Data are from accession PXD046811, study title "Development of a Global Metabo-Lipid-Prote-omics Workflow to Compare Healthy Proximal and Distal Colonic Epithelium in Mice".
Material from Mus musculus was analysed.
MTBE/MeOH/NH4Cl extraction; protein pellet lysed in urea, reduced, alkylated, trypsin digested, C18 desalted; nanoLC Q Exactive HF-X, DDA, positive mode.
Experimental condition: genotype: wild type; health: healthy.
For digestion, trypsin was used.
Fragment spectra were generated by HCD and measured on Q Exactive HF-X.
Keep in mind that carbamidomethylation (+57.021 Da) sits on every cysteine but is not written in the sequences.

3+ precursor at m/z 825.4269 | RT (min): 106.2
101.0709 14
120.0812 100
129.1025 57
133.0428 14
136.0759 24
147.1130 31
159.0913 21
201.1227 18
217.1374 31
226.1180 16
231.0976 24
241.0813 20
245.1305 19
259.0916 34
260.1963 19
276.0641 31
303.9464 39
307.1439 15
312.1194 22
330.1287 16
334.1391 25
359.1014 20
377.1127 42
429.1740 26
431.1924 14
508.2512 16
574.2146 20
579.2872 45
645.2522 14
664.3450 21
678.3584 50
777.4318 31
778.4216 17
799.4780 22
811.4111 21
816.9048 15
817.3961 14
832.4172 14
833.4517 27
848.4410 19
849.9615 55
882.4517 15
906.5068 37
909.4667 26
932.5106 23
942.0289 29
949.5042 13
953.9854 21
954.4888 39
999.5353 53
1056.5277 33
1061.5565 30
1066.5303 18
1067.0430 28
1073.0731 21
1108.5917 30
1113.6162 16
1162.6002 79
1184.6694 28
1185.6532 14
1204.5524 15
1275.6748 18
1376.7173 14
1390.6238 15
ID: EEAFDAICQLIAGKEPANIGVTK
Estimated confidence: high
Other contenders: nothing close
Chemical formula: C108H176N28O36S | Precursor error: +2.7 ppm | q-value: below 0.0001 | Observed mass: 2473.259 Da | Stretches of unproven order: C8-I11, G13-E15, P16-T22
Interpreted peaks: {"101.0709": "Q immonium", "120.0812": "F immonium", "129.1025": "y1-H2O", "133.0428": "C(cam) immonium", "147.1130": "y1", "231.0976": "a2", "241.0813": "b2-H2O", "259.0916": "b2", "312.1194": "b3-H2O", "330.1287": "b3", "334.1391": "internal-AFD", "574.2146": "b5-H2O", "645.2522": "b6-H2O", "799.4780": "y8", "849.9615": "y16²⁺", "906.5068": "y17²⁺", "942.0289": "y18²⁺", "999.5353": "y19²⁺", "1073.0731": "y20²⁺", "1108.5917": "y21²⁺", "1113.6162": "y11", "1184.6694": "y12"}
Likely co-fragmented peptide: CDTLTEVDLVDLMK (2+), giving b2 276.0641, b3 377.1127, y8 932.5106, y9 1061.5565, y10 1162.6002